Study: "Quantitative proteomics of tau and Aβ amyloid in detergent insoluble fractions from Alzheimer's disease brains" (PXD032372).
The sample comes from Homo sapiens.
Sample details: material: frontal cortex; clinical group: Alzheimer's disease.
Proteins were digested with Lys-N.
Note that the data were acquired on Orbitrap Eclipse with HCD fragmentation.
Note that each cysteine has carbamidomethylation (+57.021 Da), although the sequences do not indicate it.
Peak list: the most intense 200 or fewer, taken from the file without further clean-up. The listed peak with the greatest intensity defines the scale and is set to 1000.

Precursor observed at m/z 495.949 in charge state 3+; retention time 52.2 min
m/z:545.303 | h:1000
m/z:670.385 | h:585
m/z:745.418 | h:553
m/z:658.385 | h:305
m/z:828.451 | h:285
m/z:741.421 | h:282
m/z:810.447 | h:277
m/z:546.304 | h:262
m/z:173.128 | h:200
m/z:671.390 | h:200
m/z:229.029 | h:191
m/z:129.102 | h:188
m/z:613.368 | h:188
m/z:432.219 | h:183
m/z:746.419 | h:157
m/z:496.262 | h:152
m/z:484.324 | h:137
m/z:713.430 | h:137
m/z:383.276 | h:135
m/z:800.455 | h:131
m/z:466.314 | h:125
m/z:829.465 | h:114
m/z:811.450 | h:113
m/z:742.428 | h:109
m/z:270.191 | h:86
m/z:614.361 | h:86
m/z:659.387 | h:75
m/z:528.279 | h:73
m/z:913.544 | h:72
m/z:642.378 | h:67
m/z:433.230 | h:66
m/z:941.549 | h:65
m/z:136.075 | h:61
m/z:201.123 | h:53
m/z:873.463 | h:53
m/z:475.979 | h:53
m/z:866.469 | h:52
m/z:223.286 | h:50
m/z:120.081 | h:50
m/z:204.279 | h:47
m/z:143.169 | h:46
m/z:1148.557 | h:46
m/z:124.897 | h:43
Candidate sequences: {"RIITEGASILRQE": "confident, 99%"}
Mods: none
Chemical formula: C63H112N20O21
Calculated mass: 1484.8311 Da
Share of listed intensity explained: 79%
Backbone bonds with an ion: 9 of 12
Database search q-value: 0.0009
Protein: Protein phosphatase 3 catalytic subunit alpha (PPP3CA, Q08209)
Specificity: one end was not made by the enzyme
Fragment ions: 173.128: internal-SI-CO | 201.123: internal-SI | 270.191: b2 | 383.276: b3 | 432.219: y3 | 466.314: b4-H2O | 484.324: b4 | 528.279: y4-NH3 | 545.303: y4 | 546.304: y4 isotope | 613.368: b5 | 658.385: y5 | 659.387: y5 isotope | 670.385: b6 | 671.390: b6 isotope | 713.430: a7 | 741.421: b7 | 742.428: b7 isotope | 745.418: y6 | 746.419: y6 isotope | 800.455: a8 | 810.447: b8-H2O | 811.450: b8-H2O isotope | 828.451: b8